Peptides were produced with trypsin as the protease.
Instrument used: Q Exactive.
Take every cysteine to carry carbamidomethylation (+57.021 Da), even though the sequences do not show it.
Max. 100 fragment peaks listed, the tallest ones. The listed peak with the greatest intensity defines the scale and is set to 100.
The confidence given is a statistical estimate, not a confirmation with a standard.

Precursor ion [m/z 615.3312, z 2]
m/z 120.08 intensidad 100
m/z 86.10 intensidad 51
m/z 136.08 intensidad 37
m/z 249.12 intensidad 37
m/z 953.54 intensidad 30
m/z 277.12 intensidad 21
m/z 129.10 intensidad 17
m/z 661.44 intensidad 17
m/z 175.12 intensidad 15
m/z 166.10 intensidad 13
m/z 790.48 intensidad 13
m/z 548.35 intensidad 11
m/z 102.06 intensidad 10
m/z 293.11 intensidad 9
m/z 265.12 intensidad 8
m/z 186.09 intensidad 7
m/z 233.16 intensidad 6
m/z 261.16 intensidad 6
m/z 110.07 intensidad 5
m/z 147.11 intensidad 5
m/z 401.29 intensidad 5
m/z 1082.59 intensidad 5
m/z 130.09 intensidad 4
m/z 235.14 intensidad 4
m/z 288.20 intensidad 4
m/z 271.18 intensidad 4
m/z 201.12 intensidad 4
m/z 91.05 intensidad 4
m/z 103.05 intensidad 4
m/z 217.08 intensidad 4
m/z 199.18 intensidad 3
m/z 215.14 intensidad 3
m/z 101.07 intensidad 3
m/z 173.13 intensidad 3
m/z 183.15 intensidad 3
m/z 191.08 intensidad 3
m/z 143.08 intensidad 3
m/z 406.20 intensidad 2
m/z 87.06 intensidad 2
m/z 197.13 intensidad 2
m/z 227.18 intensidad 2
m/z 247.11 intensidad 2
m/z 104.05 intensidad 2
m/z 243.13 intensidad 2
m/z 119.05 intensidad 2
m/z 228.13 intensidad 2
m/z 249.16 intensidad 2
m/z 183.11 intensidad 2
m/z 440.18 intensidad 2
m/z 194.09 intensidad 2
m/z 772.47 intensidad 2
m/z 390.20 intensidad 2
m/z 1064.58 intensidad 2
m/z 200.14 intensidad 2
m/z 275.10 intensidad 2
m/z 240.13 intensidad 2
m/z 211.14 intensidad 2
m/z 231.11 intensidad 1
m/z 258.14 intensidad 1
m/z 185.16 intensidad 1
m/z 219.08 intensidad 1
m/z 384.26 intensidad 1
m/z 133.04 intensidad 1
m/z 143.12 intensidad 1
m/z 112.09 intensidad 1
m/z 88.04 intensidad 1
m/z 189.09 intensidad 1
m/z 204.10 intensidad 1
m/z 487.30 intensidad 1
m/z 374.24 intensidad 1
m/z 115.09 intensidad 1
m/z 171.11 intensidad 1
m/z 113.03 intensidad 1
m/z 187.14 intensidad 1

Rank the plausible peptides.
FEYELFLLR
Reliability: 0.99

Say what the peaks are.
175.12 → y1+
288.20 → y2+
401.29 → y3+
548.35 → y4+
661.44 → y5+
790.48 → y6+
953.54 → y7+
1082.59 → y8+
277.12 → b2+
440.18 → b3+
271.18 → y2-NH3+
384.26 → y3-NH3+
772.47 → y6-H2O+
1064.58 → y8-H2O+
249.12 → a2+
199.18 → internal-LL-CO
215.14 → internal-EL-CO
227.18 → internal-LL
233.16 → internal-LF-CO
243.13 → internal-EL
261.16 → internal-LF
265.12 → internal-EY-CO
275.10 → internal-EY-H2O
293.11 → internal-EY
374.24 → internal-LFL
390.20 → internal-ELF
406.20 → internal-YEL
86.10 → imm. L/I
102.06 → imm. E
112.09 → imm. R-NH3
120.08 → imm. F
136.08 → imm. Y